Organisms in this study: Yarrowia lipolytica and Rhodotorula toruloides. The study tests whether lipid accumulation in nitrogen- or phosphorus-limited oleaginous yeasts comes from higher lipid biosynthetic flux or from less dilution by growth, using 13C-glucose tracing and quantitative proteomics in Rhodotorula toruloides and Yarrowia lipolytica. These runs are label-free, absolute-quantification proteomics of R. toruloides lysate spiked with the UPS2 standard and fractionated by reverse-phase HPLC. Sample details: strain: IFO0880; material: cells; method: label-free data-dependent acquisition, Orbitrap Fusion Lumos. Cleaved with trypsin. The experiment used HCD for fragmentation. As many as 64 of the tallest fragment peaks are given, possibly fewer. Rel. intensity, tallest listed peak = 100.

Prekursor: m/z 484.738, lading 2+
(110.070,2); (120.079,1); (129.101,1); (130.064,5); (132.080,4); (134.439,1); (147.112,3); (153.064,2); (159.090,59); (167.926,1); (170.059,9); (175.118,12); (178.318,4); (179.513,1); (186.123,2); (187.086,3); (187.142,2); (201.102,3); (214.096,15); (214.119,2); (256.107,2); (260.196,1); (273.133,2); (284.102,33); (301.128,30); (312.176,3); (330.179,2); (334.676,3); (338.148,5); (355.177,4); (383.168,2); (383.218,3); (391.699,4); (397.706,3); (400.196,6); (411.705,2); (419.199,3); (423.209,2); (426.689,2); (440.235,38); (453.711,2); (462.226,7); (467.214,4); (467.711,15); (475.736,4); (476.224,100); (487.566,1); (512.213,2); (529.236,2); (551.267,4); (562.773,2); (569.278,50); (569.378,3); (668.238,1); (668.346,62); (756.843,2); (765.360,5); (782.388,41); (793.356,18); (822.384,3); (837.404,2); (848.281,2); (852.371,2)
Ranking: {"WNVEGAHR": 0.99}
Modified residues: none
Formula: C42H61N15O12
Monoisotopic mass: 967.4624 Da
Matched intensity: 77%
Cleavages seen: 7 of 7
Termini: one end was not made by the enzyme
Annotation: imm. H = 110.070, imm. W = 159.090, y1+ = 175.118, NV-CO internal = 186.123, NV internal = 214.119, a2+ = 273.133, b2-NH3+ = 284.102, b2+ = 301.128, y2+ = 312.176, y6++ = 334.676, b3-NH3+ = 383.168, y3+ = 383.218, y7++ = 391.699, b3+ = 400.196, y4-NH3+ = 423.209, y4+ = 440.235, parent-H2O++ = 475.736, parent-NH3++ = 476.224, b4-NH3+ = 512.213, b4+ = 529.236, y5-H2O+ = 551.267, y5+ = 569.278, y6+ = 668.346, y7-NH3+ = 765.360, y7+ = 782.388